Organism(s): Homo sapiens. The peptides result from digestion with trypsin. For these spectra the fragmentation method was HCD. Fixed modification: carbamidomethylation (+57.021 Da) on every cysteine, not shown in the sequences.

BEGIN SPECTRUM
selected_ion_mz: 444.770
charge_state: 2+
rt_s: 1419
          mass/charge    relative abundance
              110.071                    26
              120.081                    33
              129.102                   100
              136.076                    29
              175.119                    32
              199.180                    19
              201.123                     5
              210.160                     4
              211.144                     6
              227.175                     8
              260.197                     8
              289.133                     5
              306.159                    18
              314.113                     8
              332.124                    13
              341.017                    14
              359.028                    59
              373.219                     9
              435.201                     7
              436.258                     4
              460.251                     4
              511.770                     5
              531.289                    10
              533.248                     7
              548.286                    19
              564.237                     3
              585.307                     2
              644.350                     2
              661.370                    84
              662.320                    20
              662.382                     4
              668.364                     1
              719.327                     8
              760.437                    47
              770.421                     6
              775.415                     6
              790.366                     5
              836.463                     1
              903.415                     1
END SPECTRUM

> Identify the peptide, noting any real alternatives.
KVLLEMR
ID confidence: very high

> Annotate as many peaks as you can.
175.12: y1, 306.16: y2, 435.20: y3, 548.29: y4, 661.37: y5, 760.44: y6, 289.13: y2-17, 210.16: b2-18, 211.14: b2-17, 436.26: precursor-17(2+)

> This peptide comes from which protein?
Tyrosine-protein phosphatase non-receptor type 1 (PTPN1, P18031), residues 248 to 254.